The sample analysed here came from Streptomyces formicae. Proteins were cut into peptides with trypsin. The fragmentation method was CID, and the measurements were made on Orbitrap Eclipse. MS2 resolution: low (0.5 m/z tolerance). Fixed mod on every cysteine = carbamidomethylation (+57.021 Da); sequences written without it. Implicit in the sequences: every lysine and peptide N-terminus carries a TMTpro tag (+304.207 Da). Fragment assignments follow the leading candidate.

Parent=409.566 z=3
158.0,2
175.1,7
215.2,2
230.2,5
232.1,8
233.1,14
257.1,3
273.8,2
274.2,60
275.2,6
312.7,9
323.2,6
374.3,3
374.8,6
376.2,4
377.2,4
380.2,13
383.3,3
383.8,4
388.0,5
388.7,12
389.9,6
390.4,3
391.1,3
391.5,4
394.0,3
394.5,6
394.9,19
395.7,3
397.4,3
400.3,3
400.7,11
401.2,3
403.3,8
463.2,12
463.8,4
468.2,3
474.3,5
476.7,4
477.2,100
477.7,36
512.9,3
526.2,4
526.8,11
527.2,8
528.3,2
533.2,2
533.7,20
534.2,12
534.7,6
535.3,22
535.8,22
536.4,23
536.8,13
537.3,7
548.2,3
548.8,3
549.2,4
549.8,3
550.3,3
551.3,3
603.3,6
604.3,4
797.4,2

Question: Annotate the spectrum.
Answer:
* 175.1 = y1
* 274.2 = y2
* 403.3 = y3
* 474.3 = y4
* 603.3 = y5
* 380.2 = y6 2+
* 468.2 = b1
* 312.7 = b2 2+
* 477.2 = b5 2+
* 526.8 = b6 2+

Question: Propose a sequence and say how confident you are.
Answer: YREAEVR, probability 99%

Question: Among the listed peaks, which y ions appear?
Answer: y1, y2, y3, y4, y5 and y6.

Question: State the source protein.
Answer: Putative DNA-binding protein (KY5_3882c, A0A291QAS1), residues 49 to 55.

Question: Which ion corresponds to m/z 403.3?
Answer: The ion y3 accounts for m/z 403.3: the last 3 residues (EVR), charge 1+.